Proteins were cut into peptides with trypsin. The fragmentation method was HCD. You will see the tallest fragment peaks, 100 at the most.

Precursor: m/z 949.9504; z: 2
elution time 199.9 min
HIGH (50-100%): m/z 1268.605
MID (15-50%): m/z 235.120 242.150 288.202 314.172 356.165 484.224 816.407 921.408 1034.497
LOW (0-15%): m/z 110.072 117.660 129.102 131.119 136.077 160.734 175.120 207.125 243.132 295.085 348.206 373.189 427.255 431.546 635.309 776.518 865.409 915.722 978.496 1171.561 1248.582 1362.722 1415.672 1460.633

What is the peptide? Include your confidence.
(pyro)-QMLQFPHISQC(cam)EELR (confidence 99%)

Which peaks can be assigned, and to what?
110.072  imm(H)
175.120  y1
207.125  internal-PH-CO
235.120  internal-PH
242.150  internal-LQ
288.202  y2
348.206  internal-PHI
356.165  b3
373.189  internal-MLQ
484.224  b4
865.409  b7
921.408  y7
978.496  b8
1034.497  y8
1171.561  y9
1268.605  y10
1415.672  y11